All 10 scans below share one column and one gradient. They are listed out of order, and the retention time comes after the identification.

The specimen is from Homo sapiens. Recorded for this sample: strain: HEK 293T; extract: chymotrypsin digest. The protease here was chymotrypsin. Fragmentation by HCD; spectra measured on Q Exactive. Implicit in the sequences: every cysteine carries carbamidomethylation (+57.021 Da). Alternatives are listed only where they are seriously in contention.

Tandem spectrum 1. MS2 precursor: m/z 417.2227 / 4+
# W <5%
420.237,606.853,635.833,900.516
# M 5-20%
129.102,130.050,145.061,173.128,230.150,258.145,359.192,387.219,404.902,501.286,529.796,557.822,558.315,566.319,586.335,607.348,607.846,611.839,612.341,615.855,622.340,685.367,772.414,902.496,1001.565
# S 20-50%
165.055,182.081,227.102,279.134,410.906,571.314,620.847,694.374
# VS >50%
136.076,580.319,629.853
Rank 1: SGLTKKKEGETVEPY, firm, 98%
Peak assignments: {"y1": 182.081, "y2": 279.134, "b2": 145.061, "b3": 258.145, "b4": 359.192, "b10++": 529.796, "b11++": 580.319, "b11+++": 387.219, "b12++": 629.853, "b12+++": 420.237, "b13++": 694.374, "b11-H2O++": 571.314, "b12-H2O++": 620.847, "b13-H2O++": 685.367, "a3": 230.150, "int(EP)": 227.102, "Y immonium": 136.076}
tR = 23.3 min

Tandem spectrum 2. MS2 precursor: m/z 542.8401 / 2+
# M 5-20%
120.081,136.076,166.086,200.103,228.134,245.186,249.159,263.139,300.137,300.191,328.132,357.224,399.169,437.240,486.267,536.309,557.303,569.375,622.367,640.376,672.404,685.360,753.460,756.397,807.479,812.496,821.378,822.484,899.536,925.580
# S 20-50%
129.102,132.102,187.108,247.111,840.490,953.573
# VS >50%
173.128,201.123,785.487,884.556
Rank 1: SLVIRSPSLL, firm, 99%
Peak assignments: {"y1": 132.102, "y2": 245.186, "y6": 672.404, "y7": 785.487, "y8": 884.556, "b2": 201.123, "b3": 300.191, "b5": 569.375, "b7": 753.460, "b8": 840.490, "b9": 953.573, "b8-H2O": 822.484, "a2": 173.128, "a8": 812.496, "a9": 925.580, "int(IRS)": 357.224}
tR = 48.1 min

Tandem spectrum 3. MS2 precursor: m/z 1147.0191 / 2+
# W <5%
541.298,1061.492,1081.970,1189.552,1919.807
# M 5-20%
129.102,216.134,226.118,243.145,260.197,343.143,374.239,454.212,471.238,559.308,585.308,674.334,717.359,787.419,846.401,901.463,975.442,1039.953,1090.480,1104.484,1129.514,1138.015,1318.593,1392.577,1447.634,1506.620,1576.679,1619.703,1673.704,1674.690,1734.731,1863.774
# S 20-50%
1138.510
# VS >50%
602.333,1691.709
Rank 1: ITSKEDLNCQEEEDPMNKL, firm, 99%
Peak assignments: {"y2": 260.197, "y3": 374.239, "y5": 602.333, "y6": 717.359, "y7": 846.401, "y8": 975.442, "y9": 1104.484, "y11": 1392.577, "y12": 1506.620, "y13": 1619.703, "y14": 1734.731, "y15": 1863.774, "y17++": 1039.953, "y18++": 1090.480, "b5": 559.308, "b6": 674.334, "b7": 787.419, "b8": 901.463, "b9": 1061.492, "b10": 1189.552, "b11": 1318.593, "b12": 1447.634, "b13": 1576.679, "b14": 1691.709, "b16": 1919.807, "y5-NH3": 585.308, "y18-NH3++": 1081.970, "b5-H2O": 541.298, "b14-H2O": 1673.704, "b14-NH3": 1674.690, "precursor-H2O++": 1138.015, "precursor-NH3++": 1138.510, "int(SK)": 216.134, "int(NK)": 243.145, "int(PMN)": 343.143, "int(PMNK)": 471.238}
tR = 35.9 min

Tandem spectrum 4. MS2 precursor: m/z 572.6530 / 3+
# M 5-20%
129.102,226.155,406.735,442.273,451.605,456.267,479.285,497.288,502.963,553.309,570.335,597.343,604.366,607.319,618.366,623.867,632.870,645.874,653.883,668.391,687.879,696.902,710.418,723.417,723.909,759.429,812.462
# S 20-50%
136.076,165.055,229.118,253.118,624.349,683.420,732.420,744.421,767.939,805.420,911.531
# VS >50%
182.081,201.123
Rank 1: DLIGRKEVPKQQAAY, firm, 99%
Peak assignments: {"y1": 182.081, "y2": 253.118, "y7": 805.420, "y12++": 687.879, "y13++": 744.421, "b2": 229.118, "b6": 683.420, "b7": 812.462, "b7++": 406.735, "b8": 911.531, "b8++": 456.267, "b11++": 632.870, "b12++": 696.902, "b13++": 732.420, "b14++": 767.939, "b11-H2O++": 623.867, "b13-H2O++": 723.417, "b13-NH3++": 723.909, "b14-NH3++": 759.429, "a2": 201.123, "int(PK)": 226.155, "int(PKQQA)": 553.309, "int(PKQQAA)": 624.349, "Y immonium": 136.076}
tR = 28.9 min

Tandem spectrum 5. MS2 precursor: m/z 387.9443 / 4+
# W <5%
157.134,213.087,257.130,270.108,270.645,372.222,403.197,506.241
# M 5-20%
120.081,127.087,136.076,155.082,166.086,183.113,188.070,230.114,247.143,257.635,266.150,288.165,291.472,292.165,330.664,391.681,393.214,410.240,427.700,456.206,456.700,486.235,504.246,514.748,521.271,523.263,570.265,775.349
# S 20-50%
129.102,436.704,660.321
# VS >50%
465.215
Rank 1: KYTQVGPDHNRSF, firm, 99%
Peak assignments: {"y1": 166.086, "y4": 523.263, "y5": 660.321, "y5++": 330.664, "y6": 775.349, "y7++": 436.704, "y7+++": 291.472, "y8++": 465.215, "y9++": 514.748, "b2": 292.165, "b3": 393.214, "b4": 521.271, "y4-NH3": 506.241, "y7-H2O++": 427.700, "y8-H2O++": 456.206, "y8-NH3++": 456.700, "y10-NH3++": 570.265, "b4-NH3": 504.246, "int(GP-CO)": 127.087, "int(GP)": 155.082, "int(PD)": 213.087, "int(TQ)": 230.114, "int(GPD)": 270.108, "F immonium": 120.081, "Y immonium": 136.076}
tR = 24.1 min

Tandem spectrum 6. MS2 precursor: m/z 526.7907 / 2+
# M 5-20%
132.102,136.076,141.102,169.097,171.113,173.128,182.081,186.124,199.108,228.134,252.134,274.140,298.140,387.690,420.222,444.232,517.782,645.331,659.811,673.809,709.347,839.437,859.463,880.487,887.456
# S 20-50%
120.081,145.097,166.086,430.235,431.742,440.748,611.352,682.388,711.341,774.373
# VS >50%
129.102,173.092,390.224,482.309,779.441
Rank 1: TATPAEPRPL, firm, 99%
Peak assignments: {"y1": 132.102, "y4": 482.309, "y5": 611.352, "y6": 682.388, "y7": 779.441, "y7++": 390.224, "y8": 880.487, "y8++": 440.748, "b2": 173.092, "b3": 274.140, "y8-H2O++": 431.742, "a2": 145.097, "precursor-H2O++": 517.782, "int(PA-CO)": 141.102, "int(PA)": 169.097, "int(TP-CO)": 171.113, "int(TP)": 199.108, "int(PAE)": 298.140}
tR = 29.8 min

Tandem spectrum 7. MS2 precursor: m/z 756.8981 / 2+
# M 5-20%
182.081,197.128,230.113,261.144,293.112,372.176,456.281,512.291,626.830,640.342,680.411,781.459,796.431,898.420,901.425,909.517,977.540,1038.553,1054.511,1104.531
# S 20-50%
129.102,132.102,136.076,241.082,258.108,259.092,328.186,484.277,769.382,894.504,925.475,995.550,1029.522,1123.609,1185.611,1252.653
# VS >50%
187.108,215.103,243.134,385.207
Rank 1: DVLGVKPNATQEEL, firm, 99%
Peak assignments: {"y1": 132.102, "y2": 261.144, "y8": 901.425, "y9": 1029.522, "y11": 1185.611, "b2": 215.103, "b3": 328.186, "b4": 385.207, "b5": 484.277, "b9": 894.504, "b10": 995.550, "b11": 1123.609, "b12": 1252.653, "b12++": 626.830, "y2-H2O": 243.134, "y3-H2O": 372.176, "b10-H2O": 977.540, "a2": 187.108, "a5": 456.281, "int(TQ)": 230.113, "int(EE-H2O)": 241.082, "int(QE)": 258.108, "int(EE)": 259.092}
tR = 40.3 min

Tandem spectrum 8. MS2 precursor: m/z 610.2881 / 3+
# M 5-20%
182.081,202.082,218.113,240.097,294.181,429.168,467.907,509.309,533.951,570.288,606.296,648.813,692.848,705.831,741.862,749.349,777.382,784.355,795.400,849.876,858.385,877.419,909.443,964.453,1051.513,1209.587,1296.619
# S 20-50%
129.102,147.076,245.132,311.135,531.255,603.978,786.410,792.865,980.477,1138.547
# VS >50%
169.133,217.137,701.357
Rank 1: IMSSNSASAANGNDSKKF, firm, 99%
Peak assignments: {"y2": 294.181, "y4": 509.309, "y7": 795.400, "y8": 909.443, "y9": 980.477, "y10": 1051.513, "y11": 1138.547, "y12": 1209.587, "y13": 1296.619, "y13++": 648.813, "y14++": 705.831, "y15++": 749.349, "y16++": 792.865, "y17++": 858.385, "b2": 245.132, "y7-H2O": 777.382, "y16-NH3++": 784.355, "y17-NH3++": 849.876, "a2": 217.137, "int(SN)": 202.082}
tR = 24.2 min

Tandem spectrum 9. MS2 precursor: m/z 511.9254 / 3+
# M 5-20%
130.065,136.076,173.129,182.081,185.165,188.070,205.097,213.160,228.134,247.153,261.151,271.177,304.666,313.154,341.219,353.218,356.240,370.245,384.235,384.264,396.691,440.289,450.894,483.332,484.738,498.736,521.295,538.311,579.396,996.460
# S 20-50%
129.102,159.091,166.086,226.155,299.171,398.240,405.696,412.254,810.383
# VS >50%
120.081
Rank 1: RNIHSSDWPKFF, firm, 99%
Peak assignments: {"y1": 166.086, "y2": 313.154, "b3": 384.235, "b4": 521.295, "b4++": 261.151, "b5++": 304.666, "b7": 810.383, "b7++": 405.696, "b8": 996.460, "b8++": 498.736, "b7-H2O++": 396.691, "a3": 356.240, "int(PK)": 226.155, "int(NI)": 228.134, "F immonium": 120.081, "W immonium": 159.091}
tR = 43.9 min

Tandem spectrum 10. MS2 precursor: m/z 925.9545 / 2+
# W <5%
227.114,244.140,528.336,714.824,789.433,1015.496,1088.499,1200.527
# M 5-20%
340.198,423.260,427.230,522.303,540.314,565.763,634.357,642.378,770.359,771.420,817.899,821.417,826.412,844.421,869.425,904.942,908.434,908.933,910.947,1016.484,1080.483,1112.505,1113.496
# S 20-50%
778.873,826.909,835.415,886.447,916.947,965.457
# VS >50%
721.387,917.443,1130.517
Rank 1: SRKRNEDEDSPNKLY, firm, 99%
Peak assignments: {"y3": 423.260, "y5": 634.357, "y6": 721.387, "y8": 965.457, "y9": 1080.483, "b2": 244.140, "b4": 528.336, "b5": 642.378, "b6": 771.420, "b7": 886.447, "b8": 1015.496, "b9": 1130.517, "b9++": 565.763, "b12++": 714.824, "b13++": 778.873, "b14++": 835.415, "b2-NH3": 227.114, "b7-NH3": 869.425, "b9-H2O": 1112.505, "b9-NH3": 1113.496, "b10-NH3": 1200.527, "b13-NH3++": 770.359, "b14-H2O++": 826.412, "b14-NH3++": 826.909, "precursor-H2O++": 916.947, "precursor-NH3++": 917.443, "int(PNK)": 340.198, "int(SPNK)": 427.230}
tR = 21.5 min